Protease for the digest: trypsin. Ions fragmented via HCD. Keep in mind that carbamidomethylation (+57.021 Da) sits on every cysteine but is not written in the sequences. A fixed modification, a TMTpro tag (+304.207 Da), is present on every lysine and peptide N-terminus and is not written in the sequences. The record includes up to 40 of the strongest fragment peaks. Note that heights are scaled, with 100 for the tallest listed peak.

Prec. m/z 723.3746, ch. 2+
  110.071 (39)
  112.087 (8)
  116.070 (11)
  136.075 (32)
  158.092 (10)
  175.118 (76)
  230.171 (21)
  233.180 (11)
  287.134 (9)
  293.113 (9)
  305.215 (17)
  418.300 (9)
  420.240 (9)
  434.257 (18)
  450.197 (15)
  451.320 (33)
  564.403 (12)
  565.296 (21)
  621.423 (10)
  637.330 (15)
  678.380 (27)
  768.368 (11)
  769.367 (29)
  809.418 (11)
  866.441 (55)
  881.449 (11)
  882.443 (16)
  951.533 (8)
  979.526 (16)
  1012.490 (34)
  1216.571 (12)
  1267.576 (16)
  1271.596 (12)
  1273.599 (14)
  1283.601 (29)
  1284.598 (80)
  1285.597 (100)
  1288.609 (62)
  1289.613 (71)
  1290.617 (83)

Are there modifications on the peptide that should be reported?
Negative.

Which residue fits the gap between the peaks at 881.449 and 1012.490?
Gap 131.041: methionine (M), residue mass 131.040.

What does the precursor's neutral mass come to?
The m/z less the proton mass (1.00728), all multiplied by 2, is 1444.735 Da.

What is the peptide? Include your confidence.
EMLMGIYER, 0.99

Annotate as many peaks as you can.
112.09 -> R-NH3 immonium; 136.08 -> Y immonium; 158.09 -> y1-NH3; 175.12 -> y1; 287.13 -> y2-NH3; 305.22 -> tag ion; 434.26 -> b1; 450.20 -> y3-NH3; 565.30 -> b2; 637.33 -> y5; 678.38 -> b3; 768.37 -> y6; 809.42 -> b4; 866.44 -> b5; 881.45 -> y7; 951.53 -> a6; 979.53 -> b6; 1012.49 -> y8

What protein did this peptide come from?
IQ motif and SEC7 domain-containing protein 1 (IQSEC1, Q6DN90), residues 698 to 706.